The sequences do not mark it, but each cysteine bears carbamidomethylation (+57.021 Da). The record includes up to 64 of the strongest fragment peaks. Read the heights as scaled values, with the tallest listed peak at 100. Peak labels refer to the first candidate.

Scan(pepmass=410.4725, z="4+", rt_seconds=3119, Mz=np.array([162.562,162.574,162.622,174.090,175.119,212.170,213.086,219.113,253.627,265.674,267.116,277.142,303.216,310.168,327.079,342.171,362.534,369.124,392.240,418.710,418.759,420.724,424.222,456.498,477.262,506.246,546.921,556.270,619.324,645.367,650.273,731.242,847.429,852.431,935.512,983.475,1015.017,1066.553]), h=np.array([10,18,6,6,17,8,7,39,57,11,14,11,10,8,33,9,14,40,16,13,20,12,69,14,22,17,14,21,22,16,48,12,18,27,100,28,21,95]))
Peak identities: 175.119 = y1 +R, 303.216 = y2 +K, 265.674 = y4²⁺ +NL, 645.367 = y5 +D, 506.246 = b4, 253.627 = b4²⁺, 619.324 = b5 +L, 310.168 = b5²⁺, 847.429 = b7 +ID, 424.222 = b7²⁺, 277.142 = b2-NH3
Rank 1: HRPDLIDFDNLKR (0.99)
Elemental formula: C72H115N23O21 | Calculated mass: 1637.8638 Da | Precursor mass error: -1.8 ppm | Cleavages seen: 7 of 12 | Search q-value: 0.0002 | Protein match: Spectrin beta chain (LOC113049591, A0A6P6K9R4) | Measured neutral mass: 1637.861 Da | Order taken from the database: H1-D4, I6-D7, N10-L11

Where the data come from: The sample comes from Carassius carassius. Experimental condition: material: brain; extract: phosphopeptides (TiO2 enrichment). Digested with trypsin. Instrument of acquisition: Q Exactive.